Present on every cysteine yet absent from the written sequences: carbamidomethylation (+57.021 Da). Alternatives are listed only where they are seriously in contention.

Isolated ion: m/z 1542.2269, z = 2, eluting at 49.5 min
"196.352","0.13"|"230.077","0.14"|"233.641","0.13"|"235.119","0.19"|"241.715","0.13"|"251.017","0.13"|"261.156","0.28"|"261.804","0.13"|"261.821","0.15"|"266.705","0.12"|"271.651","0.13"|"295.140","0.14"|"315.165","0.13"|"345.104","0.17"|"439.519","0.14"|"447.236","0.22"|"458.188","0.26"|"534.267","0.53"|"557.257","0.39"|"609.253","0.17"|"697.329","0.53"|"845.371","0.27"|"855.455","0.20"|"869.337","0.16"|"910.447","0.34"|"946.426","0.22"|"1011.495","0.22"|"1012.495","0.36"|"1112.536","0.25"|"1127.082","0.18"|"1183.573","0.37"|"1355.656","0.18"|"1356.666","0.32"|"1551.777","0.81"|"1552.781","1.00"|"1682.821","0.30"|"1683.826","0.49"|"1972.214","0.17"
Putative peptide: VDDNLSAFTFYQMPVTAATTNVYSWNK
P(correct): 90%
Modified residues: none
Formula: C140H203N33O44S
Intensity explained: 68%
Backbone bonds with an ion: 12 of 26
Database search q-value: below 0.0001
From protein: RagB/SusD domain protein (Fjoh_4815, A5FAF6)
Position in protein: 84-110
Order not fixed by the main ion series: V1-L5, S6-Q12, P14-V15, T16-A17, N21-V22, N26-K27
Peak labels:
mz,ion
230.077,internal-DN
261.156,y2
315.165,internal-NLS
345.104,internal-DDN
447.236,y3
458.188,internal-DDNL
534.267,y4
557.257,b5
697.329,y5
845.371,b8-NH3
910.447,y7
1011.495,y8
1112.536,y9
1183.573,y10
1355.656,y12
1551.777,y14
1552.781,y14 isotope
1682.821,y15
1683.826,y15 isotope

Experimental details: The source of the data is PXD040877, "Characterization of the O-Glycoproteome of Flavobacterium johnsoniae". Sampled organism(s): Flavobacterium johnsoniae UW101. Sample details: strain: UW101; extract: SDS-PAGE gel bands, trypsin digest. Protease: trypsin. Instrument for these spectra: Orbitrap Fusion Lumos.